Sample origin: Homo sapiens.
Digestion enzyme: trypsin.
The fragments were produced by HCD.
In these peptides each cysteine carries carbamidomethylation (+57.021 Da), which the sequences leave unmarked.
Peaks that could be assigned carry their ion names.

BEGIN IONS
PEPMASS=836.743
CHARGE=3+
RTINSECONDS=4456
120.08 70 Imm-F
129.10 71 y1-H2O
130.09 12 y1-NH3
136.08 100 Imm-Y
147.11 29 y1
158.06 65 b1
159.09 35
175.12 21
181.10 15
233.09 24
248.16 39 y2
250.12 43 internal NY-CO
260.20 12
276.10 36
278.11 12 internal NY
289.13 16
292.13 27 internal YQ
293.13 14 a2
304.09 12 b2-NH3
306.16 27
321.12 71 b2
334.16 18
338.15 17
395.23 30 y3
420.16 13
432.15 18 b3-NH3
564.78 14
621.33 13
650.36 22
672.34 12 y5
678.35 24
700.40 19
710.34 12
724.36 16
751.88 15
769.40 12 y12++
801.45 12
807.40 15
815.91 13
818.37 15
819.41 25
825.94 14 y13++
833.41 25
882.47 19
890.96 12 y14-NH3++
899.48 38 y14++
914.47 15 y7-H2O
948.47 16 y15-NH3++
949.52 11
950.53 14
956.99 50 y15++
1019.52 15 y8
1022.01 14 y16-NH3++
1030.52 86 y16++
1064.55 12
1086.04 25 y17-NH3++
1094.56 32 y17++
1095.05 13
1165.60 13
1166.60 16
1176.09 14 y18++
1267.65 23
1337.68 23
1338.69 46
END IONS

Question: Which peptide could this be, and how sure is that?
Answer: [Carbamyl]-NYQFDFLRPQHSLFNYFTK
Confidence: firm, 99%
Alternative assignments: none found

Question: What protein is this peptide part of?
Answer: Splicing factor 3A subunit 1 (SF3A1, Q15459), residues 192 to 210.